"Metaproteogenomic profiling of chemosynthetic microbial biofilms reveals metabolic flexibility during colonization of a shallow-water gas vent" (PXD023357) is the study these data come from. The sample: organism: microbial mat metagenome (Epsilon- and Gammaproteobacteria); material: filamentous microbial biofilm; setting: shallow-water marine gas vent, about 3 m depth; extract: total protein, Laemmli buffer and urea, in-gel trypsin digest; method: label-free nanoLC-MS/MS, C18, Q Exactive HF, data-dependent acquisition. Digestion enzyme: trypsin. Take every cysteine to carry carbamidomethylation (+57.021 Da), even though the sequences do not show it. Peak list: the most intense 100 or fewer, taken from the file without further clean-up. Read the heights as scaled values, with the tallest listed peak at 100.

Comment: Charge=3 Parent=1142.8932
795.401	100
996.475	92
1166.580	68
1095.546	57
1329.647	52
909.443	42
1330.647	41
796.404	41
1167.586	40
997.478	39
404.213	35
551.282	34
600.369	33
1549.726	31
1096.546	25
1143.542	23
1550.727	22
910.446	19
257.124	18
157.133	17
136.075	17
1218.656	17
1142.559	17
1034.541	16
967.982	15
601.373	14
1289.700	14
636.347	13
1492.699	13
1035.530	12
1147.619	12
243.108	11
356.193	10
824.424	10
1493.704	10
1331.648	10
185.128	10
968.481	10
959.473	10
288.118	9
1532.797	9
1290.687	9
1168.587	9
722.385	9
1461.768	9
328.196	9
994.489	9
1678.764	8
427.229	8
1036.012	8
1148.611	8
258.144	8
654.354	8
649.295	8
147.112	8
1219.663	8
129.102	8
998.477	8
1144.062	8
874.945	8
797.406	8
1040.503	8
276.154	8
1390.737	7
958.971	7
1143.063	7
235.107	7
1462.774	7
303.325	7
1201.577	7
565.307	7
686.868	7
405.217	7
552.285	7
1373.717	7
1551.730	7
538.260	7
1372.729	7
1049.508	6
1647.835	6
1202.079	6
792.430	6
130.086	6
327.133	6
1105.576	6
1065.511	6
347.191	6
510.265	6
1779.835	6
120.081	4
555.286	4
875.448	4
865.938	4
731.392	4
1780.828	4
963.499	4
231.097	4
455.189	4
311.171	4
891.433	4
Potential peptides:
* ALGGQGAVTAAHIAATAADTEGYYAVSNPFFGAEK (99%)
Mass error: +1.5 ppm; Explained intensity: 86%; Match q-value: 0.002; Neutral mass: 3425.658 Da
Annotated peaks:
y(1): 147.112
y(2): 276.154
y(3): 347.191
y(4): 404.213
y(5): 551.282
y(7): 795.401
y(8): 909.443
y(9): 996.475
y(10): 1095.546
y(11): 1166.580
y(12): 1329.647
y(13): 1492.699
y(14): 1549.726
y(15): 1678.764
y(16): 1779.835
b(2): 185.128
b(5): 427.229
b(7): 555.286
b(8): 654.354
b(12): 1034.541
b(13): 1147.619
b(14): 1218.656
b(15): 1289.700
b(16): 1390.737
b(17): 1461.768
b(17)^2+: 731.392
b(18): 1532.797
b(19): 1647.835
b(19)^2+: 824.424
b(20)^2+: 874.945
b(22)^2+: 967.982
b(23)^2+: 1049.508
y(1)-18: 129.102
y(1)-17: 130.086
y(2)-18: 258.144
y(8)-18: 891.433
b(7)-17: 538.260
b(8)-18: 636.347
b(13)-18^2+: 565.307
b(16)-18: 1372.729
b(16)-17: 1373.717
b(16)-18^2+: 686.868
b(17)-18^2+: 722.385
b(20)-18^2+: 865.938
b(22)-18^2+: 958.971
b(22)-17^2+: 959.473
b(23)-18^2+: 1040.503
a(2): 157.133
internal-TE: 231.097
internal-YA: 235.107
internal-GGQ: 243.108
internal-QGA: 257.124
internal-ADT: 288.118
internal-YY: 327.133
internal-LGGQ: 356.193
internal-GYYA: 455.189
internal-PFFGAE: 649.295
Imm-F: 120.081
Imm-Y: 136.075
y(4) iso1: 405.217
y(5) iso1: 552.285
y(7) iso1: 796.404
y(7) iso2: 797.406
b(20)^2+ iso1: 875.448
y(8) iso1: 910.446
b(22)^2+ iso1: 968.481
y(9) iso1: 997.478
y(9) iso2: 998.477
y(10) iso1: 1096.546
y(11) iso1: 1167.586
y(11) iso2: 1168.587
b(14) iso1: 1219.663
y(12) iso1: 1330.647
y(12) iso2: 1331.648
b(17) iso1: 1462.774
y(13) iso1: 1493.704
y(14) iso1: 1550.727
y(14) iso2: 1551.730
y(16) iso1: 1780.828